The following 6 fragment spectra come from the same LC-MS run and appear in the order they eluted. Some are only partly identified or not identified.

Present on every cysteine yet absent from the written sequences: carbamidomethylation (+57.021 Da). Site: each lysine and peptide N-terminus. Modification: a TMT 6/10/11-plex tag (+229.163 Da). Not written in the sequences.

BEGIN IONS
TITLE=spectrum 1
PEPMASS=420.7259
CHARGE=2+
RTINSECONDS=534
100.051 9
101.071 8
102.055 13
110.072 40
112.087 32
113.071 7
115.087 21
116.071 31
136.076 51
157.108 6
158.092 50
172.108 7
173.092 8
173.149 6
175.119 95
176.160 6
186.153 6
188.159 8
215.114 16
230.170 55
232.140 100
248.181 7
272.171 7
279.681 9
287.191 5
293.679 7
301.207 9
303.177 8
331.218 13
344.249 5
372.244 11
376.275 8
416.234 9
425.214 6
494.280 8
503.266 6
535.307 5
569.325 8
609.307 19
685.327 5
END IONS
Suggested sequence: no peptide assigned
Measured neutral mass: 839.437 Da

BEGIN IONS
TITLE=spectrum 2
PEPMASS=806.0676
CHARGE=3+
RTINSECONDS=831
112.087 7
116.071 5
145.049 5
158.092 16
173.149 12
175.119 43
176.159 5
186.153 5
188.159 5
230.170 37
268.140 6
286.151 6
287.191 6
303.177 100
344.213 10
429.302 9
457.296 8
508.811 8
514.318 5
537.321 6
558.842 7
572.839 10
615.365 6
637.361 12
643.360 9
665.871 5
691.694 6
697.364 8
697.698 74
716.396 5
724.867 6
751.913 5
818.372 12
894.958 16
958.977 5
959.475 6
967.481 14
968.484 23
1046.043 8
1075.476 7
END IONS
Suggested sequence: unknown
Measured neutral mass: 2415.181 Da

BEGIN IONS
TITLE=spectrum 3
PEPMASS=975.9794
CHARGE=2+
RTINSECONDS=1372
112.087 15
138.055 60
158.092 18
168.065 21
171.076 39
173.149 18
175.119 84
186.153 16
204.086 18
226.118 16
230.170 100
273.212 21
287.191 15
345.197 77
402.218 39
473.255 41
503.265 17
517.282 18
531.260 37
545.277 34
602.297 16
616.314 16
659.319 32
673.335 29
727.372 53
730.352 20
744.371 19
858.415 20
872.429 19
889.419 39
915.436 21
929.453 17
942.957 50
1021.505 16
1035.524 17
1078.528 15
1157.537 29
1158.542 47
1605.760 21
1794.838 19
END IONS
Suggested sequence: unassigned
Measured neutral mass: 1949.944 Da

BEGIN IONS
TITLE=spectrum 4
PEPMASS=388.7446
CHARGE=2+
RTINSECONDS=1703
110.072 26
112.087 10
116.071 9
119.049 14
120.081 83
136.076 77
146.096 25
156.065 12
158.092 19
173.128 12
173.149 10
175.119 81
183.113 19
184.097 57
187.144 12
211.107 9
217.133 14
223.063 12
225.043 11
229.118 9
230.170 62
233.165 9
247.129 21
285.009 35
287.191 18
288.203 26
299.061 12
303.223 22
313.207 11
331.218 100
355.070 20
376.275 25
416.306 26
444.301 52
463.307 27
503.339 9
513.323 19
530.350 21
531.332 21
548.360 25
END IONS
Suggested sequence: no reliable match
Measured neutral mass: 775.475 Da

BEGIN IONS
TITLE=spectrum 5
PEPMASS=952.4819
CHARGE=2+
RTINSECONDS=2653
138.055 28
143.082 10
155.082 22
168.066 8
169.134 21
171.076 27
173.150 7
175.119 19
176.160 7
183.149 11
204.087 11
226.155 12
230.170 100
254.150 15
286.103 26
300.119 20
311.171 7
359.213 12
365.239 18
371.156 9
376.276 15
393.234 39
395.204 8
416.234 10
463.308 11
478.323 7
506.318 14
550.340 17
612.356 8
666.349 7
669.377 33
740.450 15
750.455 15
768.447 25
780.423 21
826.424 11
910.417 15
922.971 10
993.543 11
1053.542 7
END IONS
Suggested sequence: no confident match
Measured neutral mass: 1902.949 Da

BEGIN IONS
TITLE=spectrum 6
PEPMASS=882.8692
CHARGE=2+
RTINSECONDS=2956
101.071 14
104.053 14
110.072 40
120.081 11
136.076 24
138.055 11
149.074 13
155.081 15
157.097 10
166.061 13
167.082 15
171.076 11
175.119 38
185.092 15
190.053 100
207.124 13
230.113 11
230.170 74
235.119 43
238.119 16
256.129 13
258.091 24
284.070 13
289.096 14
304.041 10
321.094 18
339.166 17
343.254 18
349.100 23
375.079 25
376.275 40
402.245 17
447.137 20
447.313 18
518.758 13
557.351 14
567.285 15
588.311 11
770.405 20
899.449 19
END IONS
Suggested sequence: none found
Measured neutral mass: 1763.724 Da

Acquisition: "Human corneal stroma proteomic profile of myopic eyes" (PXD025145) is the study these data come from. Sampled organism(s): Homo sapiens. Sample details: run type: fraction series; material: corneal stroma tissue (surgical lenticule); clinical group: myopia; tmt channels: low myopia (3 pools) and high myopia (3 pools); fraction: fraction 2. The enzyme used for digestion was trypsin. MS instrument: Q Exactive | fragmentation: HCD.